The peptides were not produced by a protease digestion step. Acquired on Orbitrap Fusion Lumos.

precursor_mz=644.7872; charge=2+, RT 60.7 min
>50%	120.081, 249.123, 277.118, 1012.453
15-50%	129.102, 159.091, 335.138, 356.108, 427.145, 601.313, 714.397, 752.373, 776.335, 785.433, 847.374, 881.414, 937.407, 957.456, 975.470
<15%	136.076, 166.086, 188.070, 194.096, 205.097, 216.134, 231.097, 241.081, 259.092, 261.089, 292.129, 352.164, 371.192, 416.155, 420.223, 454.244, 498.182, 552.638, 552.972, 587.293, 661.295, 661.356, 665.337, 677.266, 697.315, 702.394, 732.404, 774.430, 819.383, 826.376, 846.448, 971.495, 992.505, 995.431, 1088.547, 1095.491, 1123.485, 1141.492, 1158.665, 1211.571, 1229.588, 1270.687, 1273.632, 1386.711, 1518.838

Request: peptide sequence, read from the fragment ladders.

The precursor at m/z 644.7872, charge 2+, has a neutral mass of 1287.560 Da.

y ions: C-terminus first, starting mass water plus a proton (19.018):
y1 166.086: +147.068 = F
y2 352.164: +186.078 = W
y(n) 665.337: +313.173 = residues not identified by this step
y(n) 752.373: +87.036 = S
y(n) 881.414: +129.041 = E
y(n) 1012.453: +131.039 = M
y(n) 1141.492: +129.039 = E
Last y ion to whole peptide (MH+): 147.08 = F

Series: b; read from: N-terminus; start: a proton (1.007):
b2 277.118: +276.111 = a mass that would fit E + F
b(n) 937.407: +660.289 = residues not identified by this step
b(n) 1123.485: +186.078 = W
Taking water and the last b ion from MH+ leaves 147.07 = F

These singly charged ions give only part of the sequence: FEMES[313.173]WF.

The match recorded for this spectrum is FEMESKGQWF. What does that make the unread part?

Gap 313.173 -> KGQ (313.175)
The peptide's calculated mass is 1287.559 Da.

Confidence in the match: 0.99
Annotated peaks: 166.086 y1, 352.164 y2, 665.337 y5, 752.373 y6, 881.414 y7, 1012.453 y8, 1141.492 y9, 277.118 b2, 937.407 b8, 1123.485 b9, 995.431 y8-17, 249.123 a2, 1095.491 a9, 216.134 int SK, 261.089 int EM, 120.081 F immonium, 159.091 W immonium